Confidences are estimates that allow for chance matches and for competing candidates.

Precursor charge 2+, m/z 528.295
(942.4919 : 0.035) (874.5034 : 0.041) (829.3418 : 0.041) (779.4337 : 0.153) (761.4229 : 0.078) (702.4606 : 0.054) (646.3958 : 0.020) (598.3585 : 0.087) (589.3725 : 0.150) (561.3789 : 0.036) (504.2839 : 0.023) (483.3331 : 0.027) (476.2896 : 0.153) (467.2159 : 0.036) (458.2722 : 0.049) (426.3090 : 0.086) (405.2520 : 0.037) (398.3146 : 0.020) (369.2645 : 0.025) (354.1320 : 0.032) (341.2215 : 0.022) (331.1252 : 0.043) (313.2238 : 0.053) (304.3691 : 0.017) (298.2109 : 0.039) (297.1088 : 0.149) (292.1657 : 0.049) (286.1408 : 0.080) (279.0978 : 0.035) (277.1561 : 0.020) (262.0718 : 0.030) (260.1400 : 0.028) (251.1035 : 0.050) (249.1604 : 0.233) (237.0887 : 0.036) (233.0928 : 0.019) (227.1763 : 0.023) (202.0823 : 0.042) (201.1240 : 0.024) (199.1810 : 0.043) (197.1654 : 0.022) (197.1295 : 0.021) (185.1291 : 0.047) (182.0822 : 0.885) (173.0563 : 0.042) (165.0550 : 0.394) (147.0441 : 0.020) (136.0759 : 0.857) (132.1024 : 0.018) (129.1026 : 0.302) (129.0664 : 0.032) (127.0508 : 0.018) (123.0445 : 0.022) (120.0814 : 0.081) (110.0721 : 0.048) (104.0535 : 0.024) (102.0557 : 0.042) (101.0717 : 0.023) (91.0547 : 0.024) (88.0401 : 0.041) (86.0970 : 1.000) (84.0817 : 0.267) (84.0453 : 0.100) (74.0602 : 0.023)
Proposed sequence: LYKAILGDY 99%
Modifications: none; Elemental formula: C51H78N10O14; Cleavages seen: 8 of 8; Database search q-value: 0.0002; Organism: Homo sapiens; Observed mass: 1054.575 Da; Order taken from the database: none
Peak labels: 84.0817 is K-NH3 immonium, 86.0970 is L/I immonium, 88.0401 is D immonium, 136.0759 is Y immonium, 173.0563 is internal-GD, 182.0822 is y1, 185.1291 is internal-AI, 199.1810 is internal-IL-CO, 227.1763 is internal-IL, 249.1604 is a2, 277.1561 is b2, 279.0978 is y2-H2O, 286.1408 is internal-LGD, 292.1657 is internal-YK, 297.1088 is y2, 313.2238 is internal-KAI, 354.1320 is y3, 405.2520 is b3, 426.3090 is internal-KAIL, 467.2159 is y4, 476.2896 is b4, 561.3789 is a5, 589.3725 is b5, 702.4606 is b6, 761.4229 is y7-H2O, 779.4337 is y7, 874.5034 is b8, 942.4919 is y8

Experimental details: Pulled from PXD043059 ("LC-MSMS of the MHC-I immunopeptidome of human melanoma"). The sample originates from Homo sapiens. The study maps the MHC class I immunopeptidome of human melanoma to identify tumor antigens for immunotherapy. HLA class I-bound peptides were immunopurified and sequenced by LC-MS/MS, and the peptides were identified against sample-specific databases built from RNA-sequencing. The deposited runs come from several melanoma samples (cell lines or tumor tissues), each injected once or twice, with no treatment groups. Recorded for this sample: extract: MHC class I immunoprecipitated peptides. The peptides went into the measurement without being digested by a protease. Mass spectrometer: orbitrap.